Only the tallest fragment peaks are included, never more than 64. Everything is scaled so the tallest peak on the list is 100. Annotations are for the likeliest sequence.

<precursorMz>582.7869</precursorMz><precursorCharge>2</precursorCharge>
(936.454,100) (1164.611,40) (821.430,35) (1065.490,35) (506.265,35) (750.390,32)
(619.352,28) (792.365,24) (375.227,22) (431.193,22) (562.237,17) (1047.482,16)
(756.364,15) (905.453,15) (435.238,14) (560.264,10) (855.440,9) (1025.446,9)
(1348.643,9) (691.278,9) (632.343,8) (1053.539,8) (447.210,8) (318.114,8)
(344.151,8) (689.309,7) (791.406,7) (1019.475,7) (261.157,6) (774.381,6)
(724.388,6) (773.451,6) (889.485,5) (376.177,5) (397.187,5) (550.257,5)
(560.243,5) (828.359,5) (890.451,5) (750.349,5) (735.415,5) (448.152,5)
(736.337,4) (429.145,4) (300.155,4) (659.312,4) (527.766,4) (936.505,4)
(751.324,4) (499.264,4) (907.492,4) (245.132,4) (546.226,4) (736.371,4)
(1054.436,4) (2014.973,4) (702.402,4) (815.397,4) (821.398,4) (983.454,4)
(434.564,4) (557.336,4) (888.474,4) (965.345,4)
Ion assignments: y3 (375.227); y4 (506.265); y5 (619.352); y6 (750.390); y7 (821.430); y8 (936.454); y9 (1065.490); b3 (344.151); b5 (546.226); b6 (659.312); y9-18 (1047.482); internal ML (245.132); internal DAM (318.114); internal MLM (376.177); internal AMLM (447.210)
Leading candidate: VEDAMLMIDK [0.99]
Modified residues: none
Chemical formula: C49H85N11O17S2
Error: +2.2 ppm
Explained intensity: 48%
Precursor neutral mass: 1163.559 Da
Order not shown by the fragments: I8-K10

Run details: The sample was prepared from Adineta vaga. The sample: material: whole animal soluble protein extract. Enzyme used for proteolysis: trypsin. Recorded on timsTOF Pro.